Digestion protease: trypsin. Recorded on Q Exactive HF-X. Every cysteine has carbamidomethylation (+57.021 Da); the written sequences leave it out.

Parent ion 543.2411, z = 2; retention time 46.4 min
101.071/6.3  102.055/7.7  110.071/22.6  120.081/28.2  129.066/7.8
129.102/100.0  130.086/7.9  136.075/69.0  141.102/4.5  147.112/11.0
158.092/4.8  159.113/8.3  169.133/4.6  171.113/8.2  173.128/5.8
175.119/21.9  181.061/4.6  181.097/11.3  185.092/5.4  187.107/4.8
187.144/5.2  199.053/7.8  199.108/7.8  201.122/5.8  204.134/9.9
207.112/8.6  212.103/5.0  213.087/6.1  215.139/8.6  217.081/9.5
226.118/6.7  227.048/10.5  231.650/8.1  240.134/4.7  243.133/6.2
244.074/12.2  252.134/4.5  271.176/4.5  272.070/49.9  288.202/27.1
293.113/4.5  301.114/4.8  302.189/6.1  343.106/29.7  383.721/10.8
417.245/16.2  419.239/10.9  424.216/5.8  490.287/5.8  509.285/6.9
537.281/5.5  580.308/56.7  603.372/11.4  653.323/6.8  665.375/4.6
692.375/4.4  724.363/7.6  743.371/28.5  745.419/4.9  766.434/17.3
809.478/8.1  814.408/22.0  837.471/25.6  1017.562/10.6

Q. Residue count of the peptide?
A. Number of residues: 8.

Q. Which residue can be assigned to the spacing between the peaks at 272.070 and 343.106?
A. Gap: 71.036 | Match: alanine (A) | Residue mass: 71.037

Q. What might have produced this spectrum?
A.
* CQ[Ammonia-loss]AYYELR	probable

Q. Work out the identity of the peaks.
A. 136.08 -> immonium Y, 580.31 -> y4, 272.07 -> b2, 343.11 -> b3, 743.37 -> y5, 288.20 -> y2, 814.41 -> y6, 175.12 -> y1, 417.25 -> y3, 244.07 -> a2, 102.06 -> immonium E, 158.09 -> y1-NH3, 271.18 -> y2-NH3

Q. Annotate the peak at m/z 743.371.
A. m/z 743.371 is assigned as y5, that is, the last 5 residues (YYELR), charge 1+.

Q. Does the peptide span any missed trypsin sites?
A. Zero.